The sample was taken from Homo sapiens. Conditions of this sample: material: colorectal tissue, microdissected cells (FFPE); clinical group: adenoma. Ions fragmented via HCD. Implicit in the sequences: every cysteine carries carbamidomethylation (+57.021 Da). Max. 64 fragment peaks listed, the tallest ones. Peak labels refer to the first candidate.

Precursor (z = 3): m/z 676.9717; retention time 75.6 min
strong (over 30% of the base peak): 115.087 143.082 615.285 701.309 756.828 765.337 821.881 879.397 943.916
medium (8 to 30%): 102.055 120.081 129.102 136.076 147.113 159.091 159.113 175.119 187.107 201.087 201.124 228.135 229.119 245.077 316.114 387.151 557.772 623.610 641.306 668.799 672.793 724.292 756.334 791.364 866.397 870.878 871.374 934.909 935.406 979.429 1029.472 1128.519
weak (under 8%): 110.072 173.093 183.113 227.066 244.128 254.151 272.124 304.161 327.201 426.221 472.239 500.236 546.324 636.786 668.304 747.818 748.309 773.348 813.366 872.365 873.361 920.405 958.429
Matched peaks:
m/z 175.119: y1 +R
m/z 426.221: y3 +HN
m/z 641.306: y5 +SQ
m/z 958.429: y7 +WM
m/z 557.772: y8(2+) +R
m/z 615.285: y9(2+) +D
m/z 672.793: y10(2+) +D
m/z 701.309: y11(2+) +G
m/z 765.337: y12(2+) +Q
m/z 821.881: y13(2+) +I
m/z 879.397: y14(2+) +D
m/z 943.916: y15(2+) +E
m/z 979.429: y16(2+) +A
m/z 143.082: b2 +AA
m/z 272.124: b3 +E
m/z 387.151: b4 +D
m/z 500.236: b5 +I
m/z 870.878: b15(2+)
m/z 756.334: y12-H2O(2+)
m/z 756.828: y12-NH3(2+)
m/z 813.366: y13-NH3(2+)
m/z 934.909: y15-H2O(2+)
m/z 935.406: y15-NH3(2+)
m/z 115.087: a2
m/z 244.128: a3
m/z 472.239: a5
m/z 173.093: internal AE-CO
m/z 201.087: internal AE
m/z 201.124: internal DI-CO
m/z 227.066: internal ED-H2O
m/z 229.119: internal DI
m/z 245.077: internal ED
m/z 316.114: internal AED
m/z 102.055: immonium E
m/z 110.072: immonium H
m/z 159.091: immonium W
Match: AAEDIQGDDRWMSQHNR
Assignment confidence: very high
Modified residues: none
Formula: C82H125N29O30S
Calculated mass: 2027.8868 Da
Error: +3.2 ppm
Intensity explained: 75%
Backbone bonds with an ion: 14 of 16
Measured neutral mass: 2027.893 Da
Stretches of unproven order: W11-M12, S13-Q14